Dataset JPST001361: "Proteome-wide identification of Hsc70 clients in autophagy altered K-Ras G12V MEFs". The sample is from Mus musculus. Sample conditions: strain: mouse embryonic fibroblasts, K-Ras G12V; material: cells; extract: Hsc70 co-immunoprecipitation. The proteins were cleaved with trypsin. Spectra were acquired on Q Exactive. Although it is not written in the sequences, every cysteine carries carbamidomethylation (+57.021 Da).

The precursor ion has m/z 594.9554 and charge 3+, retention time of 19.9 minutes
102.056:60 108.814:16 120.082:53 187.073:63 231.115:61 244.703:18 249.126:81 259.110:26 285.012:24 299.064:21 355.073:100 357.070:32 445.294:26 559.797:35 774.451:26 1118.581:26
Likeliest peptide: EFGETTSEQTEVAARK
Match confidence: 60%
Measured neutral mass: 1781.844 Da
What each peak is:
- 102.056: a1
- 120.082: imm(F)
- 187.073: int GE
- 249.126: a2
- 259.110: b2-H2O
- 445.294: y4
- 559.797: y10²⁺
- 774.451: y7
- 1118.581: y10